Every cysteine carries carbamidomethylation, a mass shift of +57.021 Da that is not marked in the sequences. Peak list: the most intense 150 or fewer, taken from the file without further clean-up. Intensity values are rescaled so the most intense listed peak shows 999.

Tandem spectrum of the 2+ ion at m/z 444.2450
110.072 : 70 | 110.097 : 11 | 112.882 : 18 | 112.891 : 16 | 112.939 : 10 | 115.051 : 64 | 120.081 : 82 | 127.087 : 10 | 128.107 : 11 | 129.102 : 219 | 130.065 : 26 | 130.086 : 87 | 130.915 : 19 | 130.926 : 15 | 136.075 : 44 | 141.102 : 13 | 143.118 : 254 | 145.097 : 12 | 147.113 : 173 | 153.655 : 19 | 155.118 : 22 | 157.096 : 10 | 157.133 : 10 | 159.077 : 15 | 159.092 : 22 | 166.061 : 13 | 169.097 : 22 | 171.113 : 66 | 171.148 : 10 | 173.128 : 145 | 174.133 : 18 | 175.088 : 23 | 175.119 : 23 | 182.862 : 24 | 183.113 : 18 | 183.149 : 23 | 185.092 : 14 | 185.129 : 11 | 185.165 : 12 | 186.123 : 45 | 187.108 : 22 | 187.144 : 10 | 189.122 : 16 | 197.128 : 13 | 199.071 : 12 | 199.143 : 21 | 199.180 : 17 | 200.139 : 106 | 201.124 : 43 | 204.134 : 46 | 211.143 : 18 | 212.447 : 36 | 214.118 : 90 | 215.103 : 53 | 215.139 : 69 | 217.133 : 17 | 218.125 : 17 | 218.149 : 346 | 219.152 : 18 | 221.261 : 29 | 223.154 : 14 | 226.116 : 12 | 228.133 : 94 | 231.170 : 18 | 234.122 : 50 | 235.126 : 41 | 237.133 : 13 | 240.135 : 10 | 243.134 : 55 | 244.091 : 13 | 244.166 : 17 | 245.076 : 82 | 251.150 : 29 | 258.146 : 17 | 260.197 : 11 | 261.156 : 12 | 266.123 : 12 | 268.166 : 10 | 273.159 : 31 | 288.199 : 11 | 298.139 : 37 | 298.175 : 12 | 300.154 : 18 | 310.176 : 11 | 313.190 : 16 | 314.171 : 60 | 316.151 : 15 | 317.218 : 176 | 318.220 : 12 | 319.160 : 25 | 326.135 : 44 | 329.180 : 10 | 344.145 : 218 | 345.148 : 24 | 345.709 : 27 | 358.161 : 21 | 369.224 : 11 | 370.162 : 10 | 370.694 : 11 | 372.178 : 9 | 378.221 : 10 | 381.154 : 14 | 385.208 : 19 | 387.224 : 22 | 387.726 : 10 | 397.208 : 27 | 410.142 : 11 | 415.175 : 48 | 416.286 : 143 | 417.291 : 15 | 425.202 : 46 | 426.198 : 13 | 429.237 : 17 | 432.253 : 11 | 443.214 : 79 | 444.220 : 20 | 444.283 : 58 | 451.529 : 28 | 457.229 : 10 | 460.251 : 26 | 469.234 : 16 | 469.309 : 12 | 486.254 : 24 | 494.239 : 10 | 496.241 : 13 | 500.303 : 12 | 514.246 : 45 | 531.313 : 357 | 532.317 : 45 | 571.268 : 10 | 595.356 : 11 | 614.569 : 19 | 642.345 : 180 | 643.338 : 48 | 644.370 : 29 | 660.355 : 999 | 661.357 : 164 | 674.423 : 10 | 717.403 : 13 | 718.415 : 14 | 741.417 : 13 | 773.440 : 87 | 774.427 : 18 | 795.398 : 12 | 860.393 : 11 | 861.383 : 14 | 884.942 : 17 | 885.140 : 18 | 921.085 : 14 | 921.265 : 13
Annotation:
  147.113 y1
  218.149 y2
  317.218 y3
  416.286 y4
  531.313 y5
  660.355 y6
  773.440 y7
  387.224 y7²⁺
  115.051 b2
  228.133 b3
  571.268 b6
  129.102 y1-H2O
  130.086 y1-NH3
  201.124 y2-NH3
  642.345 y6-H2O
  378.221 y7-H2O²⁺
  200.139 a3
  143.118 int(GI-CO)
  171.113 int(GI)
  171.148 int(VV-CO)
  187.108 int(DV-CO)
  199.143 int(VV)
  215.103 int(DV)
  215.139 int(IE-CO)
  243.134 int(IE)
  245.076 int(ED)
  300.154 int(GIE)
  314.171 int(DVV)
  326.135 int(EDV-H2O)
  344.145 int(EDV)
  358.161 int(IED)
  385.208 int(DVVA)
  443.214 int(EDVV)
  457.229 int(IEDV)
  219.152 y2 13C
  318.220 y3 13C
  345.148 int(EDV) 13C
  387.726 y7²⁺ 13C
  417.291 y4 13C
  444.220 int(EDVV) 13C
  532.317 y5 13C
  661.357 y6 13C
Top candidate: GGIEDVVAK
Confidence: 0.99
Formula: C38H66N10O14; Theoretical neutral mass: 886.4760 Da; Mass error: -0.6 ppm; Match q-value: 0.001; Source protein: ATP synthase subunit beta, mitochondrial (ATP2, P00830); Protein positions: 494-502; Protein's organism: Saccharomyces cerevisiae; Neutral mass: 886.475 Da; Specificity: one end was not made by the enzyme

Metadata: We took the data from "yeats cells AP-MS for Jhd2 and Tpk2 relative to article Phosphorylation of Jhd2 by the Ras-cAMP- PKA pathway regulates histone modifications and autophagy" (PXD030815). Sampled organism(s): Saccharomyces cerevisiae. Sample conditions: material: affinity-purified protein complexes from cell lysate; medium: YPD rich medium; time: grown to OD600 1.0; extract: anti-FLAG or IgG bead affinity purification, on-bead trypsin digest. Protein cleavage by trypsin. Fragmentation: HCD; instrument: Q Exactive HF.